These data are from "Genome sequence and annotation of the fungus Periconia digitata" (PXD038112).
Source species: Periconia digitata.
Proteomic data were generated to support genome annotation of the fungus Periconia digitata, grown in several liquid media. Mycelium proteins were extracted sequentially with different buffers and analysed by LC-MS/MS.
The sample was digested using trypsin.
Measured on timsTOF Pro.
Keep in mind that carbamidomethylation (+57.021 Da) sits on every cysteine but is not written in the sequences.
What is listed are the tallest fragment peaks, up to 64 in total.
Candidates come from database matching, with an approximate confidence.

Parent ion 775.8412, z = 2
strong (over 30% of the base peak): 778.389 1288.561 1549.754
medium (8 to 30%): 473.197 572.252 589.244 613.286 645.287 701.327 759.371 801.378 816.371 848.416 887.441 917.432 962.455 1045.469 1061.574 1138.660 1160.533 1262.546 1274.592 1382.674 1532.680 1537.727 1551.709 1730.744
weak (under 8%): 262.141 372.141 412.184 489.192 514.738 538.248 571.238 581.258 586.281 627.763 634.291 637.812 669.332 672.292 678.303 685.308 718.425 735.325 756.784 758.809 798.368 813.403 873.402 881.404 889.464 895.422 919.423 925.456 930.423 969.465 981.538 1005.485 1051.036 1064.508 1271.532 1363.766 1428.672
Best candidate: EGTEATGGLTQDQIM, probability 0.90
Modifications: none
Elemental formula: C62H103N17O27S
Share of listed intensity explained: 27%
Cleavages seen: 6 of 14
Protein's organism: Periconia digitata
Neutral mass: 1549.668 Da
Peptide ends: one end was not made by the enzyme
Order taken from the database: E1-T6, D12-Q13, I14-M15
Peak annotations:
634.291  y5
735.325  y6
848.416  y7
962.455  y9
589.244  b6
816.371  b9
917.432  b10
1045.469  b11
1288.561  b13
489.192  y4-NH3
887.441  y8-H2O
571.238  b6-H2O
798.368  b9-H2O
1271.532  b13-NH3
473.197  internal-TQDQ